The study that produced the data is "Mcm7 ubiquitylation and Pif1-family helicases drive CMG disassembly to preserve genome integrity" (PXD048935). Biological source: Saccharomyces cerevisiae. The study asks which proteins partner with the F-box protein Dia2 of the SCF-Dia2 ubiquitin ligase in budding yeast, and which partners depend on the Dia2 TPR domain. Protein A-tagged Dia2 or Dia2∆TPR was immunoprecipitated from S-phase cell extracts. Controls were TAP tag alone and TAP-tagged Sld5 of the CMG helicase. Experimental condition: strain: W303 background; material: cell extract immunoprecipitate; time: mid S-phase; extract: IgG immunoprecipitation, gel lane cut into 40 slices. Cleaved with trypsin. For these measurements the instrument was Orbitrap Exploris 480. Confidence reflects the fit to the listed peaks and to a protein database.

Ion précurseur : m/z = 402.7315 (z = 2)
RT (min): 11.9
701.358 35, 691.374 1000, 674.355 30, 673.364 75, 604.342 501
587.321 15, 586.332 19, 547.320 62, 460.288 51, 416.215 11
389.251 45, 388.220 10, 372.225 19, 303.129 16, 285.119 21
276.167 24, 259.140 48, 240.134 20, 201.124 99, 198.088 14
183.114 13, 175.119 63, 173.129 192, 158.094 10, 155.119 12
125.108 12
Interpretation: ISGSALTR (almost certain, 99%)
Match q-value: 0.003; From protein: Protein DIA2 (DIA2, Q08496); Measured neutral mass: 803.448 Da; Stretches of unproven order: none
Annotated peaks:
701.358 35 (?), 691.374 1000 (y7), 674.355 30 (?), 673.364 75 (y7-18), 604.342 501 (y6)
587.321 15 (y6-17), 586.332 19 (y6-18), 547.320 62 (y5), 460.288 51 (y4), 416.215 11 (b5)
389.251 45 (y3), 388.220 10 (a5), 372.225 19 (y3-17), 303.129 16 (int. SGSA), 285.119 21 (?)
276.167 24 (y2), 259.140 48 (y2-17), 240.134 20 (b3-18), 201.124 99 (b2), 198.088 14 (?)
183.114 13 (b2-18), 175.119 63 (y1), 173.129 192 (a2), 158.094 10 (y1-17), 155.119 12 (?)
125.108 12 (?)